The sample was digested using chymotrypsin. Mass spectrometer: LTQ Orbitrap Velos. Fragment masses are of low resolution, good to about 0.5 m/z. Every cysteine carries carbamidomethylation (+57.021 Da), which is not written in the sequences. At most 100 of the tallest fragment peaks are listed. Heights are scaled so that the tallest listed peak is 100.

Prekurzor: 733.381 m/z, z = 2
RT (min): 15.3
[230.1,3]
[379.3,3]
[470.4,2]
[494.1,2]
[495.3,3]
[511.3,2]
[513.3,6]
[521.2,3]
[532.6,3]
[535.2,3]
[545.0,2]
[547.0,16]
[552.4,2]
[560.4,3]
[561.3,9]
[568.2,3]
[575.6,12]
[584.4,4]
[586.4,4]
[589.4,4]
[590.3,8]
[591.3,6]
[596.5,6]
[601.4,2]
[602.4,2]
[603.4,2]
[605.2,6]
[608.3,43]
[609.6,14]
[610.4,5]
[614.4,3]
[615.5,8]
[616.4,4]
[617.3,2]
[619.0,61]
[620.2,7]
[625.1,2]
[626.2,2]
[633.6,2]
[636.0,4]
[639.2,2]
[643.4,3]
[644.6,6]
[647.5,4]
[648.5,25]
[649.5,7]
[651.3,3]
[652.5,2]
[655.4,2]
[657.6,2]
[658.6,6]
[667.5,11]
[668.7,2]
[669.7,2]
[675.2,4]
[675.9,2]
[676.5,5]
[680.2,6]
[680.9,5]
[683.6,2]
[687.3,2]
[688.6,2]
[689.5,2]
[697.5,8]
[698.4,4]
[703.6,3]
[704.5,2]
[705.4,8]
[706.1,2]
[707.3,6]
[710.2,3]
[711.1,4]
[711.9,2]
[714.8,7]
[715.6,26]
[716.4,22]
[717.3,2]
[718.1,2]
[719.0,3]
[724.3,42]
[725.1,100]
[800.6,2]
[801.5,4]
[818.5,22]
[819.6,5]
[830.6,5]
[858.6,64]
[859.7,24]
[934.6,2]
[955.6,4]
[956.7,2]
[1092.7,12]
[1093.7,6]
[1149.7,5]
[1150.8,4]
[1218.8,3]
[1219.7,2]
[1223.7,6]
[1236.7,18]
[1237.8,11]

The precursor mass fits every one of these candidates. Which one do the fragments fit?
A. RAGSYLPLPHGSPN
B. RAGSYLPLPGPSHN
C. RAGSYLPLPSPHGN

Candidate A, RAGSYLPLPHGSPN. Matched fragment ions of the b and y series: 18 for A, 11 for B and 12 for C.

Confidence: very high, 99%
Interpreted peaks:
230.1 → y2
511.3 → y5
535.2 → b5
547.0 → b10(2+)
575.6 → b11(2+)
590.3 → y6-18
608.3 → y6
619.0 → b12(2+)
648.5 → b6
649.5 → b6 iso1
667.5 → b13(2+)
724.3 → precursor-18(2+)
801.5 → y8-17
818.5 → y8
819.6 → y8 iso1
858.6 → b8
859.7 → b8 iso1
955.6 → b9
956.7 → b9 iso1
1092.7 → b10
1093.7 → b10 iso1
1149.7 → b11
1150.8 → b11 iso1
1218.8 → b12-18
1236.7 → b12
1237.8 → b12 iso1